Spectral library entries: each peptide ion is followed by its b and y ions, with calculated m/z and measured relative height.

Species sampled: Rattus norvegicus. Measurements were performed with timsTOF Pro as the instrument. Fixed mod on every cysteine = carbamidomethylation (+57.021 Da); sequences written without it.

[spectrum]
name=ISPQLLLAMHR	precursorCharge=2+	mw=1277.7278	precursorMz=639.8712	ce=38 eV
ProductMz | int [%] | ion
1078.619 | 34 | y9+
981.566 | 19 | y8+
853.508 | 14 | y7+
740.424 | 81 | y6+
652.403 | 42 | b6+
627.340 | 100 | y5+
514.255 | 26 | y4+
443.218 | 19 | y3+

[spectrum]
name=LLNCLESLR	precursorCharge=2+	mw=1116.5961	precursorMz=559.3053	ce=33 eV
ProductMz | int [%] | ion
1004.519 | 34 | y8+
891.435 | 88 | y7+
777.392 | 42 | y6+
617.362 | 37 | y5+
504.278 | 100 | y4+
501.249 | 28 | b4+
375.235 | 21 | y3+
341.218 | 90 | b3+

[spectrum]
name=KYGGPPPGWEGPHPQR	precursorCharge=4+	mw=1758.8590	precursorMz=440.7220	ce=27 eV
ProductMz | int [%] | ion
820.406 | 66 | y7+
634.342 | 98 | y5+
629.310 | 99 | y11++
612.296 | 100 | b12++
580.783 | 72 | y10++
537.289 | 57 | y4+
535.259 | 68 | b10++
532.257 | 62 | y9++
503.746 | 45 | y8++
503.261 | 98 | b5+
410.707 | 85 | y7++
406.208 | 61 | b4+
400.230 | 67 | y3+

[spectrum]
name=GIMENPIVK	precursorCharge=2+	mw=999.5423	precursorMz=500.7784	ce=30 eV
ProductMz | int [%] | ion
830.444 | 29 | y7+
699.404 | 100 | y6+
570.361 | 46 | y5+
545.239 | 40 | b5+
456.318 | 70 | y4+
431.196 | 43 | b4+

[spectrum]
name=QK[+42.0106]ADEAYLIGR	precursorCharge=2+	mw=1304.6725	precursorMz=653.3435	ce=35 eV
ProductMz | int [%] | ion
1177.621 | 15 | y10+
1074.547 | 3 | b9+
1007.516 | 58 | y9+
961.463 | 13 | b8+
936.479 | 71 | y8+
848.378 | 9 | b7+
821.452 | 100 | y7+
692.409 | 92 | y6+
685.315 | 7 | b6+
621.372 | 67 | y5+
614.278 | 15 | b5+
485.235 | 25 | b4+
458.309 | 42 | y4+
370.208 | 27 | b3+
345.224 | 31 | y3+
299.171 | 20 | b2+
232.140 | 59 | y2+

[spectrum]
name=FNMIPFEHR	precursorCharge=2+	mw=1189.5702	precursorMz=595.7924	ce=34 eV
ProductMz | int [%] | ion
929.466 | 80 | y7+
798.426 | 100 | y6+
685.342 | 96 | y5+
588.289 | 53 | y4+
393.159 | 46 | b3+
312.178 | 76 | y2+
262.119 | 35 | b2+

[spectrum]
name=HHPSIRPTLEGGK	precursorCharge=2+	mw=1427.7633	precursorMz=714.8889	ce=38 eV
ProductMz | int [%] | ion
1291.712 | 20 | y12+
1168.622 | 46 | b10+
1154.653 | 100 | y11+
857.484 | 43 | y8+
701.383 | 33 | y7+
275.125 | 76 | b2+
204.134 | 83 | y2+

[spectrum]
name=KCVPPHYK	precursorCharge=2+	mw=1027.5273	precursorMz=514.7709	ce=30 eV
ProductMz | int [%] | ion
900.440 | 28 | y7+
882.429 | 18 | b7+
740.409 | 22 | y6+
719.366 | 31 | b6+
641.341 | 79 | y5+
582.307 | 21 | b5+
544.288 | 45 | y4+
485.254 | 24 | b4+
447.235 | 50 | y3+
388.201 | 38 | b3+
310.176 | 100 | y2+
289.133 | 24 | b2+

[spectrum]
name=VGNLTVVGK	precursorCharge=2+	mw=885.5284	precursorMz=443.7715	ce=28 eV
ProductMz | int [%] | ion
787.467 | 100 | y8+
730.446 | 25 | y7+
616.403 | 22 | y6+
584.340 | 25 | b6+
503.319 | 48 | y5+
485.272 | 16 | b5+
402.271 | 26 | y4+
384.224 | 17 | b4+
303.203 | 54 | y3+
271.140 | 29 | b3+

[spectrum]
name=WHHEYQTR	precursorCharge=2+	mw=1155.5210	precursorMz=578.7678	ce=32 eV
ProductMz | int [%] | ion
982.417 | 38 | b7+
970.449 | 35 | y7+
881.369 | 31 | b6+
833.390 | 100 | y6+
753.310 | 53 | b5+
696.331 | 80 | y5+
567.289 | 57 | y4+
461.204 | 43 | b3+
404.225 | 38 | y3+
324.146 | 80 | b2+

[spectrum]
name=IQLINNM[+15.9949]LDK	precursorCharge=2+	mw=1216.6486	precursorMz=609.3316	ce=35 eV
ProductMz | int [%] | ion
1104.572 | 21 | y9+
1071.550 | 4 | b9+
976.513 | 92 | y8+
863.429 | 68 | y7+
843.439 | 25 | b7+
750.345 | 37 | y6+
696.404 | 26 | b6+
636.302 | 36 | y5+
522.259 | 8 | y4+
375.224 | 20 | y3+
355.234 | 32 | b3+
242.150 | 100 | b2+

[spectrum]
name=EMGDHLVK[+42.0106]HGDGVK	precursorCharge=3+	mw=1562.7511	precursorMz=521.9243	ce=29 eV
ProductMz | int [%] | ion
1318.584 | 14 | b12+
994.568 | 13 | y9+
952.456 | 12 | b8+
881.484 | 16 | y8+
782.416 | 30 | y7+
782.350 | 13 | b7+
717.862 | 38 | y13++
709.330 | 28 | b13++
683.282 | 12 | b6+
659.796 | 32 | b12++
652.341 | 100 | y12++
631.285 | 19 | b11++
623.831 | 45 | y11++
612.310 | 85 | y6+
570.198 | 32 | b5+
566.317 | 34 | y10++
545.261 | 17 | b9++
497.788 | 20 | y9++
475.251 | 26 | y5+
441.246 | 26 | y8++
418.230 | 36 | y4+
391.711 | 22 | y7++
303.203 | 19 | y3+
246.181 | 35 | y2+

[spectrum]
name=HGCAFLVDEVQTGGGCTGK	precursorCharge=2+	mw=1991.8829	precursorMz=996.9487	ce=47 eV
ProductMz | int [%] | ion
1638.779 | 77 | y16+
1256.573 | 68 | b11+
1128.514 | 45 | b10+
1093.494 | 45 | y11+
1029.446 | 100 | b9+
964.452 | 58 | y10+
865.383 | 48 | y9+
785.376 | 51 | b7+
737.325 | 14 | y8+
686.308 | 99 | b6+
573.224 | 32 | b5+

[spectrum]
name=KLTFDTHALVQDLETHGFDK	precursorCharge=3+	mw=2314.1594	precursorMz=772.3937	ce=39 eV
ProductMz | int [%] | ion
1472.738 | 15 | y13+
1288.617 | 42 | y11+
1189.548 | 8 | y10+
1126.625 | 44 | b10+
1094.039 | 51 | y19++
1061.490 | 69 | y9+
1037.497 | 49 | y18++
986.974 | 63 | y17++
856.946 | 31 | b15++
843.436 | 20 | b7+
833.379 | 45 | y7+
806.422 | 33 | b14++
805.402 | 100 | y14++
736.873 | 53 | y13++
706.377 | 58 | b6+
704.336 | 59 | y6+
685.359 | 56 | b12++
644.812 | 60 | y11++
627.846 | 69 | b11++
605.329 | 40 | b5+
603.289 | 52 | y5+
563.816 | 74 | b10++
514.282 | 55 | b9++
466.230 | 65 | y4+
457.740 | 69 | b8++
422.222 | 74 | b7++
262.140 | 37 | y2+